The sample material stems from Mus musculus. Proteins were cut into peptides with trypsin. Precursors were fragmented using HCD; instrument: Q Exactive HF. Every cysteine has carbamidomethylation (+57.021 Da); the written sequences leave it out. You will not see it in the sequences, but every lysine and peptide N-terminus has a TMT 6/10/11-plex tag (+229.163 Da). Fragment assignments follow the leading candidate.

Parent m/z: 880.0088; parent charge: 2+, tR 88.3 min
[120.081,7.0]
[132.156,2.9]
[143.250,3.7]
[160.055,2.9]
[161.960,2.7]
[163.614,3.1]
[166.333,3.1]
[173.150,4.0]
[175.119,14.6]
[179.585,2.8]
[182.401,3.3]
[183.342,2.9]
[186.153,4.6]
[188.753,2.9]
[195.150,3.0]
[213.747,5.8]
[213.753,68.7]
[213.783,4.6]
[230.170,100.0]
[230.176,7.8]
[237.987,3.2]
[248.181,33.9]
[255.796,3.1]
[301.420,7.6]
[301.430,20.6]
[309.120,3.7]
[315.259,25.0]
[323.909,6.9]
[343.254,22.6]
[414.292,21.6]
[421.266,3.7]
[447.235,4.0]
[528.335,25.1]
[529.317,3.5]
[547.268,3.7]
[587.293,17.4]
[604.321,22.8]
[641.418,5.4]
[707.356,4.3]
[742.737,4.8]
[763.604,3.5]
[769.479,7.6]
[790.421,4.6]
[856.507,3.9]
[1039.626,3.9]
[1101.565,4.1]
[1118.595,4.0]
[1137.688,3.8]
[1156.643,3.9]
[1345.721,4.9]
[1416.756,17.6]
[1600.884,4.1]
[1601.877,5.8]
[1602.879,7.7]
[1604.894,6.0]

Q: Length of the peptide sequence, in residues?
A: Residues: 15.

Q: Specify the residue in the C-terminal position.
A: R (arginine).

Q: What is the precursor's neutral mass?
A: 1758.003 Da [(m/z − 1.00728) × 2].

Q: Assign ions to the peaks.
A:
175.119  y1
604.321  y6
790.421  y8
1118.595  y11
1345.721  y13
1416.756  y14
343.254  b1
414.292  b2
528.335  b3
641.418  b4
769.479  b5
856.507  b6
587.293  y6-NH3
1101.565  y11-NH3
1137.688  b9-H2O
315.259  a1
120.081  Imm-F
230.170  intact tag

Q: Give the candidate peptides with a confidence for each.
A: IANLQSISVPFGGAR
How sure: 0.99

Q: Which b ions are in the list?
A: b1, b2, b3, b4, b5 and b6.

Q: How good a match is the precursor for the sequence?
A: The theoretical m/z is 880.0068, which gives an error of +2.2 ppm.

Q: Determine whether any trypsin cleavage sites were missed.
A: None present.